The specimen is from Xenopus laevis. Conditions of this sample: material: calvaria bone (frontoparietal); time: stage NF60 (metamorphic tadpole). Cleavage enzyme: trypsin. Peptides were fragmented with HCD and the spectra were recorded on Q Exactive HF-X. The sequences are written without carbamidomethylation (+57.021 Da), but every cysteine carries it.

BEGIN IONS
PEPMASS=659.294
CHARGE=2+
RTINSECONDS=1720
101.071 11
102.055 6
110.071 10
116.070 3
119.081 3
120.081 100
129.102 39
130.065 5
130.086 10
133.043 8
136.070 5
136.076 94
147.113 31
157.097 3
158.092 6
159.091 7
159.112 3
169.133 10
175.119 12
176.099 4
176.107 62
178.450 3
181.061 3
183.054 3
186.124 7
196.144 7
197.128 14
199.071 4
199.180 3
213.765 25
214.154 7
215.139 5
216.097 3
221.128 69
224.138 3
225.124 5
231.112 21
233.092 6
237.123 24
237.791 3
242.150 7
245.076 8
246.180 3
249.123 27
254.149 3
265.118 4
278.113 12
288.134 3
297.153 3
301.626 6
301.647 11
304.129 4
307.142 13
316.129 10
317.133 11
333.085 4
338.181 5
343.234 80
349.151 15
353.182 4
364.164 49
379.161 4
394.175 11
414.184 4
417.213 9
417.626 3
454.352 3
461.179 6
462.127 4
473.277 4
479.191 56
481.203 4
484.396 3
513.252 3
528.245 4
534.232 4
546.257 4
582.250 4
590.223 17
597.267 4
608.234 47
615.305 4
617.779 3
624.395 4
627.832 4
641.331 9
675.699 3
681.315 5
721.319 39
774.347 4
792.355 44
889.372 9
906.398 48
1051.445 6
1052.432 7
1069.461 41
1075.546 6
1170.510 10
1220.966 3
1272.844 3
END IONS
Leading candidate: FTYNALEDGCK
Confidence in the match: 99%
Modifications: only the fixed ones | Monoisotopic mass: 1316.5707 Da | Intensity explained: 64% | Cleavages seen: 10 of 10 | Order not fixed by the main ion series: none
Peak annotations:
147.113 → y1
307.142 → y2
364.164 → y3
479.191 → y4
608.234 → y5
721.319 → y6
792.355 → y7
906.398 → y8
1069.461 → y9
1170.510 → y10
249.123 → b2
597.267 → b5
129.102 → y1-H2O
130.086 → y1-NH3
461.179 → y4-H2O
590.223 → y5-H2O
774.347 → y7-H2O
889.372 → y8-NH3
1051.445 → y9-H2O
1052.432 → y9-NH3
231.112 → b2-H2O
394.175 → b3-H2O
221.128 → a2
237.123 → internal TY-CO
245.076 → internal ED
265.118 → internal TY
278.113 → internal YN
333.085 → internal DGC
349.151 → internal YNA
379.161 → internal TYN
462.127 → internal EDGC
102.055 → immonium E
120.081 → immonium F
133.043 → immonium C(cam)
136.076 → immonium Y